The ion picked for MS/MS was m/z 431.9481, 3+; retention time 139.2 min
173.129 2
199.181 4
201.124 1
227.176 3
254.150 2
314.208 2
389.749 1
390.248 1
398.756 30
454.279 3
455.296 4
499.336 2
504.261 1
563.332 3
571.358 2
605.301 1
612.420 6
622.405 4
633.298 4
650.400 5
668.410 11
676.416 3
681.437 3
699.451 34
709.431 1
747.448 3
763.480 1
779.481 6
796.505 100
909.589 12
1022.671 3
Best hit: ASLLLPSLRPVK 99%
Formula: C60H108N16O15; Theoretical neutral mass: 1292.8180 Da; Backbone bonds with an ion: 6 of 11; Observed mass: 1292.822 Da
Fragment ions:
y7: 796.51
y6: 699.45
y7++: 398.76
y8: 909.59
y7-NH3: 779.48
y5: 612.42
internal-PSLRPV: 650.40
y8++: 455.30
internal-LL-CO: 199.18
internal-PSLR: 454.28
y9: 1022.67
internal-LL: 227.18
y6-H2O: 681.44
internal-SL-CO: 173.13
y4: 499.34
internal-SLL: 314.21
b3-H2O: 254.15
internal-SL: 201.12
y7-H2O++: 389.75

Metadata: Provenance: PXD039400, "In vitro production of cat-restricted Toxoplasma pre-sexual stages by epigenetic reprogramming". The study's record names Homo sapiens and Toxoplasma gondii RH. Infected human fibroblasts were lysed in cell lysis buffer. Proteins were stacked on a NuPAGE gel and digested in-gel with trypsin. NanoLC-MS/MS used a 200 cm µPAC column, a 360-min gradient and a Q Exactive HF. The sample: strain: RH AP2XII-1 mAID / AP2XI-2 mAID; material: infected human foreskin fibroblast cells; genotype: AP2XII-1 and AP2XI-2 conditional double knockdown (auxin-inducible degron); treatment: indole-3-acetic acid (AP2 depletion); time: 48 h; medium: DMEM with 10% fetal bovine serum. The enzyme used for digestion was trypsin. Instrument used: Q Exactive HF.